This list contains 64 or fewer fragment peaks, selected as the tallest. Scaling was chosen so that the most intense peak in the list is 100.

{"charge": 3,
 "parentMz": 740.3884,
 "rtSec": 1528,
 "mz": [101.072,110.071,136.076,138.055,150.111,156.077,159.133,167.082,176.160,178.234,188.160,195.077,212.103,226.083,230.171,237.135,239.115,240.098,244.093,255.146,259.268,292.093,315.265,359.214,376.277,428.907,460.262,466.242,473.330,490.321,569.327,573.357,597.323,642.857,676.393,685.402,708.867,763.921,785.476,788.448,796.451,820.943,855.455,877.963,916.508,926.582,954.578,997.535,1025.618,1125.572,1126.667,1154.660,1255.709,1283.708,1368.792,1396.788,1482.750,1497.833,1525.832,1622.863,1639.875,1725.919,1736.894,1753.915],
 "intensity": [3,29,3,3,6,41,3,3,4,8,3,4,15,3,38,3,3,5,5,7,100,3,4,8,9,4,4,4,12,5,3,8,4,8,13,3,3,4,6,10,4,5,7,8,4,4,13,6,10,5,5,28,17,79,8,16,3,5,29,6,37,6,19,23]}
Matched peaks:
mz,ion
110.071,imm(H)
156.077,y1
212.103,int(NP)
226.083,int(EN-H2O)
230.171,intact tag
237.135,y2-H2O
239.115,int(TH)
244.093,int(EN)
255.146,y2
359.214,b1
460.262,b2
466.242,y4
569.327,a3
597.323,b3
926.582,a4
954.578,b4
1025.618,b5
1126.667,a6
1154.660,b6
1255.709,a7
1283.708,b7
1368.792,a8
1396.788,b8
1497.833,a9
1525.832,b9
1639.875,b10
1725.919,a11
1736.894,b11-NH3
1753.915,b11
Putative IDs:
* (+229.16)-ETHK(+229.16)AEEIENNPNVH	99%
Modified residues: a TMT 6/10/11-plex tag on the N-terminus and a TMT 6/10/11-plex tag on K4
Formula: C89[13C]8H153N25[15N]2O32
Calculated monoisotopic mass: 2218.1384 Da
Error: +2.2 ppm
Bond coverage: 13 of 14
Protein: General stress protein 26 (ydaG, P80238)
Position in protein: 51-65
Termini: one end was not made by the enzyme

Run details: Material from Bacillus subtilis PY79 was analysed. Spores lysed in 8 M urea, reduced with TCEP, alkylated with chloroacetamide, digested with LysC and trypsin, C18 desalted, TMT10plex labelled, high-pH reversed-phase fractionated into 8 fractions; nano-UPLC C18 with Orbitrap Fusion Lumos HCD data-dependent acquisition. Sample conditions: strain: PY79; material: mature spores; extract: high pH reversed-phase peptide fraction; fraction: 1. Protein cleavage by trypsin.